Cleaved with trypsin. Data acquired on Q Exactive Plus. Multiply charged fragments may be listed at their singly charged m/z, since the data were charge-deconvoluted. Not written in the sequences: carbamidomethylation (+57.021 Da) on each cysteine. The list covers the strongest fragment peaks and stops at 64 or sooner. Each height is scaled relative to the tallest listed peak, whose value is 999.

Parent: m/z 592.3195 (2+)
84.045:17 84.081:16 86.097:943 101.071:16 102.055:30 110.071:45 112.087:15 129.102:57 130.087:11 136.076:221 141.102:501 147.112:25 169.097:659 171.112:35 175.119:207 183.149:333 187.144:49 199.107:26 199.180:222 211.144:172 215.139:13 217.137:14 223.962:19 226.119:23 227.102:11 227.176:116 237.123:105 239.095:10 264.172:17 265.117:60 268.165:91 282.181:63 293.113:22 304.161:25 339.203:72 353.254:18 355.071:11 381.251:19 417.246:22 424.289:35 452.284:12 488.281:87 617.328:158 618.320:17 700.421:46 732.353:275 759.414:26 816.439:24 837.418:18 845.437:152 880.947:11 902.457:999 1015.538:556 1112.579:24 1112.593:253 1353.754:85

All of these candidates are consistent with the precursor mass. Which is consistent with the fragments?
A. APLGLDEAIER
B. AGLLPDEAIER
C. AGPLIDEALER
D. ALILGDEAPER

Selected: A, APLGLDEAIER. Compare the matched b and y ions: 14 for A, 8 for B, 11 for C and 3 for D.

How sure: 99%
Interpreted peaks: 175.119 = y1, 304.161 = y2, 417.246 = y3, 488.281 = y4, 617.328 = y5, 732.353 = y6, 845.437 = y7, 902.457 = y8, 1015.538 = y9, 1112.593 = y10, 169.097 = b2, 282.181 = b3, 339.203 = b4, 452.284 = b5, 264.172 = b3-H2O, 141.102 = a2, 424.289 = a5, 171.112 = LG internal, 183.149 = PL-CO internal, 211.144 = PL internal, 268.165 = PLG internal, 381.251 = PLGL internal, 84.045 = immonium E-H2O, 86.097 = immonium L/I, 102.055 = immonium E, 112.087 = immonium R-NH3